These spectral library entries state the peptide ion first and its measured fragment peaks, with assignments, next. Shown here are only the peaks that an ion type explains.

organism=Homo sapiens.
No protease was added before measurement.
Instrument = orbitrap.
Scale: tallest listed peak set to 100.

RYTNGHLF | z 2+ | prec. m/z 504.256
110.071	71	imm(H)
112.087	5	imm(R-NH3)
120.081	45	imm(F)
136.076	100	imm(Y)
166.086	18	y1
365.175	10	b6^2+
421.219	6	b3
564.288	12	a5
592.284	48	b5
701.347	47	a6
729.344	14	b6
Reliability: strong

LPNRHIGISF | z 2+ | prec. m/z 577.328
110.071	11	imm(H)
120.081	30	imm(F)
166.086	29	y1
183.149	7	a2
235.108	5	y2-H2O
253.119	39	y2
258.145	6	int. GIS
309.678	24	b5^2+
366.219	4	b6^2+
368.205	6	int. PNR
481.289	10	b4
505.262	15	int. PNRH
512.275	4	y9-NH3^2+
520.786	9	y9^2+
590.352	11	a5
618.346	58	b5
675.370	64	int. PNRHIG
703.436	29	a6
731.430	7	b6
760.460	62	a7
788.451	100	b7
873.542	54	a8
901.537	5	b8
943.512	12	y8
1040.563	23	y9
Reliability: very strong